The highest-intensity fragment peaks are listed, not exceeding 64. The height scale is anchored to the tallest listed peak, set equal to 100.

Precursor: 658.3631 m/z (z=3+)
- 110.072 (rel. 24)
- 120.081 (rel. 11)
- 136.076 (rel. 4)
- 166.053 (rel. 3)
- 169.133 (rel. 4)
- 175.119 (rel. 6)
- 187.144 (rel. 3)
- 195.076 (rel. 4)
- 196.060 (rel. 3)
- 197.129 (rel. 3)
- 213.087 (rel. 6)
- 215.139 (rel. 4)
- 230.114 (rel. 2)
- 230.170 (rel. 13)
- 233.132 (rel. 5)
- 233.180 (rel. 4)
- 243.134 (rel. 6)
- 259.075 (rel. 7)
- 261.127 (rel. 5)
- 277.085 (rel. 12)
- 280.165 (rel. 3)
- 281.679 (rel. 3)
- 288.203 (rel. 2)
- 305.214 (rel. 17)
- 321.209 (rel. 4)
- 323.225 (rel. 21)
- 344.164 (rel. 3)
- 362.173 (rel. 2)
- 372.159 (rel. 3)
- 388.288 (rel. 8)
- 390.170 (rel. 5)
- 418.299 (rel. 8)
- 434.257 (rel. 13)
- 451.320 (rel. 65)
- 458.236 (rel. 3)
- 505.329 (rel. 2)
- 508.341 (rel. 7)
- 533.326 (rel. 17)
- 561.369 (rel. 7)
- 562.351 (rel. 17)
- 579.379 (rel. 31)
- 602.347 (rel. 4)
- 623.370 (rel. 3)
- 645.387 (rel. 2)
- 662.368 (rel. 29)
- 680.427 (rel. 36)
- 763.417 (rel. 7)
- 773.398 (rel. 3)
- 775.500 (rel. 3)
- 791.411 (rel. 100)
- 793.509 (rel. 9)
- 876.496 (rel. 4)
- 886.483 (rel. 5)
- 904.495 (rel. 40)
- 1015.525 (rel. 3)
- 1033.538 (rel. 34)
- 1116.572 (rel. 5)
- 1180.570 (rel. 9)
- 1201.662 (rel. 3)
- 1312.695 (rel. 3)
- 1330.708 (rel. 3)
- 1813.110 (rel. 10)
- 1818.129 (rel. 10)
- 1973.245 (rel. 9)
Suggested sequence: [+304.2071]-EVEELEM[+15.9949]LTQK[+304.2071]
Reliability: high, 99%
Modified residues: a TMTpro tag on the N-terminus, oxidation on M7 and a TMTpro tag on K11 | Calculated monoisotopic mass: 1972.0684 Da | Precursor mass error: -0.5 ppm | Share of listed intensity explained: 74% | Backbone bonds with an ion: 10 of 10 | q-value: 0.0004 | Source protein: Zyxin (ZYX, A0A9F2QBF9) | Location: 373-383 | Species: Python bivittatus | Order not fixed by the main ion series: none
Assignments:
451.320  y1
579.379  y2
680.427  y3
793.509  y4
434.257  b1
533.326  b2
662.368  b3
791.411  b4
904.495  b5
1033.538  b6
1180.570  b7
561.369  y2-H2O
562.351  y2-NH3
281.679  y2-NH3++
775.500  y4-H2O
773.398  b4-H2O
886.483  b5-H2O
1015.525  b6-H2O
1116.572  b7-CH4SO
1330.708  b9-CH4SO
505.329  a2
763.417  a4
876.496  a5
187.144  int LT-CO
197.129  int LT-H2O
215.139  int LT
230.114  int TQ
233.132  int M[+15.9949]L-CO
243.134  int EL
259.075  int EM[+15.9949]-H2O
261.127  int M[+15.9949]L
277.085  int EM[+15.9949]
344.164  int M[+15.9949]LT-H2O
362.173  int M[+15.9949]LT
372.159  int LEM[+15.9949]-H2O
390.170  int LEM[+15.9949]
305.214  whole tag

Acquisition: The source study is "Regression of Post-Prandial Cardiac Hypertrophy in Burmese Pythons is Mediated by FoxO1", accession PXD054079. This sample is of Python bivittatus origin. Sample details: material: heart ventricle tissue; mixed: pooled feeding timepoints (TMT multiplex). The sample was digested using trypsin. The measurements were made on Q Exactive HF-X. Fragments with a clear isotope pattern were recalculated as singly charged ions.